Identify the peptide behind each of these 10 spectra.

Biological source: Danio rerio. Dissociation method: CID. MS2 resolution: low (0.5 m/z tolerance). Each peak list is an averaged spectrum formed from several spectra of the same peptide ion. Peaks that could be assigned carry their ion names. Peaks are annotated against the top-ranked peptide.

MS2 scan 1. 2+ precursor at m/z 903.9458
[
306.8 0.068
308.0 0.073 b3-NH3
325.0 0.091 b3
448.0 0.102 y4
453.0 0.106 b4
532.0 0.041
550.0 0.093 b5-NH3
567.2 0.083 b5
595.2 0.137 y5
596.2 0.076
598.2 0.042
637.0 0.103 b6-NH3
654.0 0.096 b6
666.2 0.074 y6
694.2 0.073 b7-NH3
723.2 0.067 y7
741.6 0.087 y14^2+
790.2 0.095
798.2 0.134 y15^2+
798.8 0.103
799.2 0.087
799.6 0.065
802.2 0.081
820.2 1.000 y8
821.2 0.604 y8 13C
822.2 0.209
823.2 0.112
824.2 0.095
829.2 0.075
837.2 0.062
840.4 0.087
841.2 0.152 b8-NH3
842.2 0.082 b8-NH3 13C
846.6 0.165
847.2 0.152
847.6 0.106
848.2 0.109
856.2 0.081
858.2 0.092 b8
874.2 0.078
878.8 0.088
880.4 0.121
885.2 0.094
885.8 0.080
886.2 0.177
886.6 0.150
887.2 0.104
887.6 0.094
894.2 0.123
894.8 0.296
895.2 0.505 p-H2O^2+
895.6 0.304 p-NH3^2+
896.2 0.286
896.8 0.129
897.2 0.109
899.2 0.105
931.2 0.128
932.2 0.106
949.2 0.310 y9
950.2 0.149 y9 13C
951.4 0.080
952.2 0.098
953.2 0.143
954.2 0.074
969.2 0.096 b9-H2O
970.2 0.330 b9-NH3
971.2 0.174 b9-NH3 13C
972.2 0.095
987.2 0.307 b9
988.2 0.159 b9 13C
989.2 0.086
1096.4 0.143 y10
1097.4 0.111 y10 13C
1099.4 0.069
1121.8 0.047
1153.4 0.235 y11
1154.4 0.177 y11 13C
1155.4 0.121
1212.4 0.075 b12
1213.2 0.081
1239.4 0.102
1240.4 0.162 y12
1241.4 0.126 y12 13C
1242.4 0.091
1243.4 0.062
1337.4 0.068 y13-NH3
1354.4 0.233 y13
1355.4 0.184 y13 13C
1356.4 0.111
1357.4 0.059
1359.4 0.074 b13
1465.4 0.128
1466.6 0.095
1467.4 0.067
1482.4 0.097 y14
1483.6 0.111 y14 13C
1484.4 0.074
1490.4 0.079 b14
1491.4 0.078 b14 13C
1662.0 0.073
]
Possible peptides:
1. NPLQNSGFEPGAFMGLK [almost certain, 99%]
Mods: none; Chemical formula: C81H123N21O24S; Share of listed intensity explained: 56%

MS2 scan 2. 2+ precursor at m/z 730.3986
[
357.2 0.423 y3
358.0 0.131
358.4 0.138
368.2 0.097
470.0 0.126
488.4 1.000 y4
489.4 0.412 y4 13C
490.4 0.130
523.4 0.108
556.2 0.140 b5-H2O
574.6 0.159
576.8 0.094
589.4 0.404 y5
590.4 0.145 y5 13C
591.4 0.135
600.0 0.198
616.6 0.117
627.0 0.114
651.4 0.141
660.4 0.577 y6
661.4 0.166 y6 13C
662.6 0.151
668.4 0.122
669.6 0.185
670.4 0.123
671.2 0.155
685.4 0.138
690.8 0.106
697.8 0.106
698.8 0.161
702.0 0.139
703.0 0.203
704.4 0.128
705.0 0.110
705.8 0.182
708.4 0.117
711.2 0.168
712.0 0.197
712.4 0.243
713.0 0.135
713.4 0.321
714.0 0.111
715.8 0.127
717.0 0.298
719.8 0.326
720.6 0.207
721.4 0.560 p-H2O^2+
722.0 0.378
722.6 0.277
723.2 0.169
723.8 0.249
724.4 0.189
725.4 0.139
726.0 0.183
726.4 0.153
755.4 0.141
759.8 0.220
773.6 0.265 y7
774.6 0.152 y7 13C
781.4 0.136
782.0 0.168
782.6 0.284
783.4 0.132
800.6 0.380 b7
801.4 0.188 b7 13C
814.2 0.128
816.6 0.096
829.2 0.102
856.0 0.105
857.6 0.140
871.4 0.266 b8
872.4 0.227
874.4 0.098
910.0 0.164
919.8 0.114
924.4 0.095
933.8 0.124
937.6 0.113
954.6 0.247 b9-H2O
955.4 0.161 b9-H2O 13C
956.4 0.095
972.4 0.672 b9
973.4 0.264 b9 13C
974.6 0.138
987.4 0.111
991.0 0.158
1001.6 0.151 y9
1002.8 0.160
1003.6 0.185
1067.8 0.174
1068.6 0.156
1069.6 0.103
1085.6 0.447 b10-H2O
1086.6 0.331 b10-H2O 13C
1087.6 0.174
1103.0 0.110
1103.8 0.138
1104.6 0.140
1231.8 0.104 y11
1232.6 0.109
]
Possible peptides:
1. EVMVDLLATMPLK [almost certain, 99%]
Mods: none; Chemical formula: C65H114N14O19S2; Share of listed intensity explained: 38%

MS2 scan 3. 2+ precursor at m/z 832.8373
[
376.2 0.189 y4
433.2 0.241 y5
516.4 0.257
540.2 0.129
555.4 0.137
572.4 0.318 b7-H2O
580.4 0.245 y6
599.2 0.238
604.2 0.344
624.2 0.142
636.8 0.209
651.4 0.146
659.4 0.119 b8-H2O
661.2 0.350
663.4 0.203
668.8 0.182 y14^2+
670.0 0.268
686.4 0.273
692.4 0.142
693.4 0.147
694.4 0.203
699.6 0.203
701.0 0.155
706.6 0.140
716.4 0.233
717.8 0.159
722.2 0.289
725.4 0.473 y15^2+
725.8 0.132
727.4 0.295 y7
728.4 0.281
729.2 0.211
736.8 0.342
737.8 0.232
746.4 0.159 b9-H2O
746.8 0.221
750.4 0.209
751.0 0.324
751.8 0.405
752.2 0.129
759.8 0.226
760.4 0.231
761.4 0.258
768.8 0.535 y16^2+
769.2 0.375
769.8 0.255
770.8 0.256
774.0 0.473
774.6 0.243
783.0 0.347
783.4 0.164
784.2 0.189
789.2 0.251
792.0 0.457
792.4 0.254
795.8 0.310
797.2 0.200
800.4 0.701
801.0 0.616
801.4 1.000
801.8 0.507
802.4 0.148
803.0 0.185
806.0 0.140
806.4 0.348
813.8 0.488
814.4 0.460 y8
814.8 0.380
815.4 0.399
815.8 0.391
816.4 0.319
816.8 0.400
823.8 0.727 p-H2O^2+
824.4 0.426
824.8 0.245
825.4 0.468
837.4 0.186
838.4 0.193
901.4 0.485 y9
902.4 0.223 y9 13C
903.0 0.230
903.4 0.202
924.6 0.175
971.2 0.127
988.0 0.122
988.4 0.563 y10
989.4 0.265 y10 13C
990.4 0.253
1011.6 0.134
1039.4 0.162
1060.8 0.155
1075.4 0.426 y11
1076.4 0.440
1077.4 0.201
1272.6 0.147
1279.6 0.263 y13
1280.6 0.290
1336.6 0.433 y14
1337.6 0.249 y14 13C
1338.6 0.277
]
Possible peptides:
1. GASLGGM(+15.99)SSSSM(+15.99)M(+15.99)GGGSR [almost certain, 99%]
Mods: oxidation on M7, oxidation on M12 and oxidation on M13; Chemical formula: C60H105N21O28S3; Share of listed intensity explained: 24%

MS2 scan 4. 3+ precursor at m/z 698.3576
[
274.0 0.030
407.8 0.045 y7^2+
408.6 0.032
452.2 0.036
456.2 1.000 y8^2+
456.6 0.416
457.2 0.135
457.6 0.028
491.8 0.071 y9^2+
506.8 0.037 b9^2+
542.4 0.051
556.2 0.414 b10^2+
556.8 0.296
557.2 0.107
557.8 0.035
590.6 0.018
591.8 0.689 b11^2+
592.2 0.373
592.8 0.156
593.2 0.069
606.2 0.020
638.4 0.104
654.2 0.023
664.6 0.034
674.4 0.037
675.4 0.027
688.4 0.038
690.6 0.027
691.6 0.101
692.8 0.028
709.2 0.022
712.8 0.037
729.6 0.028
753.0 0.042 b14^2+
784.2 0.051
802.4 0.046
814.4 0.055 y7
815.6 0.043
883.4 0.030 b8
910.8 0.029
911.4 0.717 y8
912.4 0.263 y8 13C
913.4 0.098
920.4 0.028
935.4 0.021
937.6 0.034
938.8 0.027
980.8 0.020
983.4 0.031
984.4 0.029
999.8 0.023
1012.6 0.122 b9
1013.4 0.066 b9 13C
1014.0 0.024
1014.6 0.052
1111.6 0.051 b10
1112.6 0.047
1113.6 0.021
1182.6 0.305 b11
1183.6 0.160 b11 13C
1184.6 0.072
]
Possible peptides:
1. APLVMEEIEVAPPQEGEVR [highly likely, 90%]
Mods: none; Chemical formula: C91H149N23O31S; Share of listed intensity explained: 58%

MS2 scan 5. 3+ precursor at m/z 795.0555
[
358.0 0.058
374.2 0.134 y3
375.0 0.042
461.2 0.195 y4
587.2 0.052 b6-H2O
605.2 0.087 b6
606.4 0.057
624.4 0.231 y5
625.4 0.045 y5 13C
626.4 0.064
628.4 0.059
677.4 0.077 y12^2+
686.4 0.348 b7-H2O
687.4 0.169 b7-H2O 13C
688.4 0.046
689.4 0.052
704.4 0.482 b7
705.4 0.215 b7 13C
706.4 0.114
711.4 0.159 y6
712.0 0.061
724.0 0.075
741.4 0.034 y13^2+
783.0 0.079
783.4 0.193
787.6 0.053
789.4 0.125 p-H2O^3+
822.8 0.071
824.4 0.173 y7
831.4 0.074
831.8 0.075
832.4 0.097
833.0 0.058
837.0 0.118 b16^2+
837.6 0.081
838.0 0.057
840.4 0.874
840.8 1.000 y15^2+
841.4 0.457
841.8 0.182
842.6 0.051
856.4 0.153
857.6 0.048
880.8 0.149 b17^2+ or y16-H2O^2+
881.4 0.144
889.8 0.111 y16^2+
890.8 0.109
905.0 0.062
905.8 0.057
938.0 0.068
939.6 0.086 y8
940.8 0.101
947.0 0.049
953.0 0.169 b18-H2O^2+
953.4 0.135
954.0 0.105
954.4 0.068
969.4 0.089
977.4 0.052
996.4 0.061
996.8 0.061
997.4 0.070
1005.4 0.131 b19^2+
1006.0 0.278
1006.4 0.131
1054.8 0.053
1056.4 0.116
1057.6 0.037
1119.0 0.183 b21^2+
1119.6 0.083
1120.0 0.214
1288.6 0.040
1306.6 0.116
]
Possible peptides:
1. MGTAMLVPTQEGDLDLSYSNLK [highly likely, 90%]
Mods: none; Chemical formula: C102H167N25O36S2; Share of listed intensity explained: 45%

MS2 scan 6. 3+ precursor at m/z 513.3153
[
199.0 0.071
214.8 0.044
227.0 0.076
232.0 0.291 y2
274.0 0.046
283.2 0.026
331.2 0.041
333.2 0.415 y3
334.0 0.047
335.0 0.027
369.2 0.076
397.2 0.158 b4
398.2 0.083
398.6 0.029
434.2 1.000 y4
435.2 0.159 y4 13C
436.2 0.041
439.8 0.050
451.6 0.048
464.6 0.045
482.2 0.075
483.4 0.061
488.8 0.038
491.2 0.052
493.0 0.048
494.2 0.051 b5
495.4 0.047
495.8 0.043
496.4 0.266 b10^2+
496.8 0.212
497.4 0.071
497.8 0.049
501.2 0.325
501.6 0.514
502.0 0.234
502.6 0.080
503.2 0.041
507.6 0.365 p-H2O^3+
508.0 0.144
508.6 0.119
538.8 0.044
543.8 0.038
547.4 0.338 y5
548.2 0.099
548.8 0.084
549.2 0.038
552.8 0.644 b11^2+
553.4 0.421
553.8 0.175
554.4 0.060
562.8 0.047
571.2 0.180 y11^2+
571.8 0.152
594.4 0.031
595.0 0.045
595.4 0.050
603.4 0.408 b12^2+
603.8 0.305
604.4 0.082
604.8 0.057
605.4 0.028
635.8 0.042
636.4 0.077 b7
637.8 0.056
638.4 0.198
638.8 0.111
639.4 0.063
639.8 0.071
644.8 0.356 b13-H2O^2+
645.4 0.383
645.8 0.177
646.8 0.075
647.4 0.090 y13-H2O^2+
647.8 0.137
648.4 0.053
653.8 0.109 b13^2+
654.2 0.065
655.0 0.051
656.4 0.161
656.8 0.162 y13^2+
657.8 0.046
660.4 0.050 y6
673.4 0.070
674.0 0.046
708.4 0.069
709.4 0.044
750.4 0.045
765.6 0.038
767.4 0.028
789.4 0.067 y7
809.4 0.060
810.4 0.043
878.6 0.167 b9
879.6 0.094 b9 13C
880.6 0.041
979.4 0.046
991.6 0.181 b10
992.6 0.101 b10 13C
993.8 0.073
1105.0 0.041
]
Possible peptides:
1. LIGIPAALELITTGR [almost certain, 99%]
Mods: none; Chemical formula: C70H124N18O20; Share of listed intensity explained: 45%

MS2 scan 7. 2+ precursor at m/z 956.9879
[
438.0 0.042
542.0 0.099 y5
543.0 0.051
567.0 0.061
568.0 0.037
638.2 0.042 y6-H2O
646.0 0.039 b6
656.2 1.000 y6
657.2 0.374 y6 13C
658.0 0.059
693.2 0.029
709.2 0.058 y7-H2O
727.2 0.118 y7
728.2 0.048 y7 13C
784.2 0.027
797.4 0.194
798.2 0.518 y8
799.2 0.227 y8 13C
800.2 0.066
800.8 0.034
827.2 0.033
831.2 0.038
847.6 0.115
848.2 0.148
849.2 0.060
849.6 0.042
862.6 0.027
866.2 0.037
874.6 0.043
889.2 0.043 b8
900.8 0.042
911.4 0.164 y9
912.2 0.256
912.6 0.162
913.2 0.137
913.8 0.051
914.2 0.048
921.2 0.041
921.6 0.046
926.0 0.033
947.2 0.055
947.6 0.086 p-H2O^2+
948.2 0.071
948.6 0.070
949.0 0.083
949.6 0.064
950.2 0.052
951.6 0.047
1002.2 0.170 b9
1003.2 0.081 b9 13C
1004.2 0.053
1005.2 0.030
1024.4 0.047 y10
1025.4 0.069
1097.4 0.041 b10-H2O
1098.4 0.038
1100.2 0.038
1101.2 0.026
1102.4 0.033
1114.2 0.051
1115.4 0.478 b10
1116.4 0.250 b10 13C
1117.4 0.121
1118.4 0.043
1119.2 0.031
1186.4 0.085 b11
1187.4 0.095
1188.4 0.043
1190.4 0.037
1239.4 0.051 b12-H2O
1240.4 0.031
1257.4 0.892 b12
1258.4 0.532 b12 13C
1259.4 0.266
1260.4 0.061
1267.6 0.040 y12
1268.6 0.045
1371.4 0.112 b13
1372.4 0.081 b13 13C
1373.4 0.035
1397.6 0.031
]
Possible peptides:
1. MQGSLEDQIIAANPLLEA [highly likely, 90%]
Mods: none; Chemical formula: C82H137N21O29S; Share of listed intensity explained: 61%

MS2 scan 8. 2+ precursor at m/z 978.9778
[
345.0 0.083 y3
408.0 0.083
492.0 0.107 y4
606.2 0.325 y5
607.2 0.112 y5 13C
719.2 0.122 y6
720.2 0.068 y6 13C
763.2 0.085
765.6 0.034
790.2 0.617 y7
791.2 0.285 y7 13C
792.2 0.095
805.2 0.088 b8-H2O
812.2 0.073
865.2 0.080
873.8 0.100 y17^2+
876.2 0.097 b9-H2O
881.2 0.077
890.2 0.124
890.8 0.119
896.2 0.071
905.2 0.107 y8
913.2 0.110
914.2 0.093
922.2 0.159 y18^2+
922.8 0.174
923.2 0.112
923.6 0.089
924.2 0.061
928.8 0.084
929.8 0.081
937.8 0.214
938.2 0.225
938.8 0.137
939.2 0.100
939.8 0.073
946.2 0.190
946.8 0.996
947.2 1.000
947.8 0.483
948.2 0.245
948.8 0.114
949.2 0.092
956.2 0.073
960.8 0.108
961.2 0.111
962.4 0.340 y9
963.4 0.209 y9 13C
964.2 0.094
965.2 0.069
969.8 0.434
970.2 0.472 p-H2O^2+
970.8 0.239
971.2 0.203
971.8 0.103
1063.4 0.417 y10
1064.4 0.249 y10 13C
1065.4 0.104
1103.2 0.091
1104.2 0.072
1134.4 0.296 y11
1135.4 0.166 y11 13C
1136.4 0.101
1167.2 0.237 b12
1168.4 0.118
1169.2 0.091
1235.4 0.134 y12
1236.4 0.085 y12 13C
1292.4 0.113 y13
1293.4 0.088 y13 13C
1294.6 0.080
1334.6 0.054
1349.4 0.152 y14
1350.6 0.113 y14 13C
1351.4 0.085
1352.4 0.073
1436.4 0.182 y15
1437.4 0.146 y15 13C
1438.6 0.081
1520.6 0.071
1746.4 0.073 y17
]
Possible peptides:
1. IPYM(+15.99)SGGTATGDAINFAVR [almost certain, 99%]
Mods: oxidation on M4; Chemical formula: C85H133N23O28S; Share of listed intensity explained: 42%

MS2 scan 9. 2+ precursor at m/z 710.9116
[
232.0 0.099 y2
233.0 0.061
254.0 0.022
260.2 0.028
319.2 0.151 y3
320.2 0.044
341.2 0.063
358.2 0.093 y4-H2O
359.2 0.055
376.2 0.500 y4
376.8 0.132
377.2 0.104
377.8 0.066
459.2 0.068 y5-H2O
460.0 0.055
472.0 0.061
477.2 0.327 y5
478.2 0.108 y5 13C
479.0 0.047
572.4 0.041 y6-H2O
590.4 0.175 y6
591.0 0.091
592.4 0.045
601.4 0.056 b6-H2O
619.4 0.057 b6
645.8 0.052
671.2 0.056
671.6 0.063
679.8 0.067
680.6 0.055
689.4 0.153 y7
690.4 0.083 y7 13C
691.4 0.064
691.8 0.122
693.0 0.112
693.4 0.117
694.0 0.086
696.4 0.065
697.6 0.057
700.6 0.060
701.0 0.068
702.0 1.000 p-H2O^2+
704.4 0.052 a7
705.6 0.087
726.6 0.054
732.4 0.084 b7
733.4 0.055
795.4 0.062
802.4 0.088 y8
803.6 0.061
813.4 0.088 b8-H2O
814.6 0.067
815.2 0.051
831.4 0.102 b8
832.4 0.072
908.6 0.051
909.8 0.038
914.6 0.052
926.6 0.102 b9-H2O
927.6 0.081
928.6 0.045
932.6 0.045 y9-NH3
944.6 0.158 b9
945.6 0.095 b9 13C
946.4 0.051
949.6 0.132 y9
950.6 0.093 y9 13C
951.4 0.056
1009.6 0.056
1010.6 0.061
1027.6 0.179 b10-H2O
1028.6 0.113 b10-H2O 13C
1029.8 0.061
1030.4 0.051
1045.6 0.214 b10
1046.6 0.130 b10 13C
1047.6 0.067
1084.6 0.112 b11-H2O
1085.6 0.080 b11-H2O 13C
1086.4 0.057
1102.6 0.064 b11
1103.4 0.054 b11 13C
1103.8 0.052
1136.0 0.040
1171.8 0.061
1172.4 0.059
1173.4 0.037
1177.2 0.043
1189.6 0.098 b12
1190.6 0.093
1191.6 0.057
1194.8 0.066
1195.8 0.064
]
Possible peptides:
1. ILSSAFIVLTGSGR [almost certain, 99%]
Mods: none; Chemical formula: C64H109N17O19; Share of listed intensity explained: 57%

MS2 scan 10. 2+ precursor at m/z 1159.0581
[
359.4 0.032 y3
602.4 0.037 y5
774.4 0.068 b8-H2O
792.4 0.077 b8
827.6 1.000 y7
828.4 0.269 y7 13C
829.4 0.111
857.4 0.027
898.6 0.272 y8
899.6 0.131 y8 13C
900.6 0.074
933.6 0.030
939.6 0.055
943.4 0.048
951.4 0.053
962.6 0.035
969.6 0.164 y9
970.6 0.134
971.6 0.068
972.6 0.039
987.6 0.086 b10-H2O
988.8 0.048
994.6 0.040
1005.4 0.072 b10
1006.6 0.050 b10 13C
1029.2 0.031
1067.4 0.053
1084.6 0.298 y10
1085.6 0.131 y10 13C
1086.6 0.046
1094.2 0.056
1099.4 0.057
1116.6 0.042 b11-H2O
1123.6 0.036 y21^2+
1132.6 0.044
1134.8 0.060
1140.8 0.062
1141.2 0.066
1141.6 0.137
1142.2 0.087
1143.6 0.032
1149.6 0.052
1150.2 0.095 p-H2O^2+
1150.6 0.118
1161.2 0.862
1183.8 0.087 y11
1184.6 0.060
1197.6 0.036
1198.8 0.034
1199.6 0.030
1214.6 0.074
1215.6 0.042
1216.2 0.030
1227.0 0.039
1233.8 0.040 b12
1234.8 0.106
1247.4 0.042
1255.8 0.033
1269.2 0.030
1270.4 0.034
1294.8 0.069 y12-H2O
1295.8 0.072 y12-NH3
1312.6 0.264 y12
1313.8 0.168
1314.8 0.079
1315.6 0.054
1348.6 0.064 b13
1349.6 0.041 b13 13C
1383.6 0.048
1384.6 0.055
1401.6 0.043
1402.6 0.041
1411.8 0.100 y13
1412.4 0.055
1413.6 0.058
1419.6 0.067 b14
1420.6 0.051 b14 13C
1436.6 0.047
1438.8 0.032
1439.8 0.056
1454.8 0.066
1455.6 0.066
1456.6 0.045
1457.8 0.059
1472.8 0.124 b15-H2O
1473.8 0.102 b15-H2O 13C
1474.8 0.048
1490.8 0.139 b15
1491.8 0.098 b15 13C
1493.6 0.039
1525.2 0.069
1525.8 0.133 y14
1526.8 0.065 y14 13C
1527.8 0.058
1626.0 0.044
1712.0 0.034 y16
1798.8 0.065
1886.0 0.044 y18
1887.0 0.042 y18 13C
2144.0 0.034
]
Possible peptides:
1. AQMTSSSVNVEVDAAPQQDLAR [almost certain, 99%]
Mods: none; Chemical formula: C94H157N29O37S; Share of listed intensity explained: 50%